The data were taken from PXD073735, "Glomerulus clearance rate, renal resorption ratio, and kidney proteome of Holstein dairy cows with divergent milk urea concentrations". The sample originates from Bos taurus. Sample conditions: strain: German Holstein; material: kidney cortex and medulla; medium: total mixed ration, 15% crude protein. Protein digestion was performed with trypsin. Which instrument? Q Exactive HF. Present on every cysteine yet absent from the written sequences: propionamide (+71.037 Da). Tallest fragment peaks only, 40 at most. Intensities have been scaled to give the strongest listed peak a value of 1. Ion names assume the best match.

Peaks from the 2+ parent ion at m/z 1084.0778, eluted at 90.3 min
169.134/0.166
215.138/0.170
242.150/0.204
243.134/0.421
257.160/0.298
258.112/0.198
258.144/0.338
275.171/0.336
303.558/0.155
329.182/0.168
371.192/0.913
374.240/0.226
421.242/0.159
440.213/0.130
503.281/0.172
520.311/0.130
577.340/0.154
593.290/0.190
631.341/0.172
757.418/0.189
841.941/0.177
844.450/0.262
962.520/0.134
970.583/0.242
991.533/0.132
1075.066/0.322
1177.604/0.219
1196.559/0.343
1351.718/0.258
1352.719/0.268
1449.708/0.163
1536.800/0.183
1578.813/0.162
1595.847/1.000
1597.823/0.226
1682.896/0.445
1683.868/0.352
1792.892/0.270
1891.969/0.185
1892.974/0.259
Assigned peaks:
mz,ion
275.17,y2 +QK
757.42,y7
844.45,y8 +S
991.53,y9 +F
1177.60,y10 +W
421.24,b4
520.31,b5 +V
577.34,b6 +G
1892.97,b18
257.16,y2-H2O
258.14,y2-NH3
503.28,b5-NH3
1075.07,p-H2O^2
Sequences that fit:
- [Gln->pyro-Glu]-QIPVVGSVLNWFSPVQASQK 90%
Precursor error: -2.9 ppm | Matched intensity: 28% | Bond coverage: 8 of 19 | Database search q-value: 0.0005 | Measured neutral mass: 2166.141 Da